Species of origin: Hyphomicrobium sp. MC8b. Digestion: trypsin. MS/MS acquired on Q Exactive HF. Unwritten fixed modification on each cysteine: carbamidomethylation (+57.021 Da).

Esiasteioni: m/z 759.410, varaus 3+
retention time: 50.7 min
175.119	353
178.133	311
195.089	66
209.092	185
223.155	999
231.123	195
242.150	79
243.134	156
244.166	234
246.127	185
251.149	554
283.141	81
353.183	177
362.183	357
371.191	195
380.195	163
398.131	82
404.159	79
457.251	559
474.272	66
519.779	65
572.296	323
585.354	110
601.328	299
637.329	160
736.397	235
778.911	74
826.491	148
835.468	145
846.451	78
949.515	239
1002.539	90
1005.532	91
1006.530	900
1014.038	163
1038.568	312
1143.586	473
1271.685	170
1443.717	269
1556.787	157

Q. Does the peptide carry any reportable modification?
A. No.

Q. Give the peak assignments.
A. 175.119 y1+ +R, 474.272 y4+ +LGE, 637.329 y5+ +Y, 736.397 y6+ +V, 835.468 y7+ +V, 949.515 y8+ +N, 1006.530 y9+ +G, 1143.586 y10+ +H, 572.296 y10++, 1271.685 y11+ +K, 1443.717 y13+ +GD, 778.911 y14++ +L, 251.149 b2+ +HI, 380.195 b3+ +E, 1005.532 b9+, 362.183 b3-H2O+, 223.155 a2+, 195.089 int(HG), 242.150 int(IQ), 243.134 int(IE), 353.183 int(EIQ-H2O), 371.191 int(EIQ)

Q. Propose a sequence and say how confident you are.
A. HIEIQVLGDKHGNVVYLGER
Confidence in the match: 99%

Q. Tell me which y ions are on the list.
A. y1, y4, y5, y6, y7, y8, y9, y10, y11, y13 and y14.

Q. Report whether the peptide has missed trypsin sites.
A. The missed-cleavage count is 1, with no cut after K10.

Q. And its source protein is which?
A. propionyl-CoA carboxylase (SAMN04488557_1054, A0A1I7N249, Hyphomicrobium facile), residues 226 to 245; it is shared, with other genes numbering 1.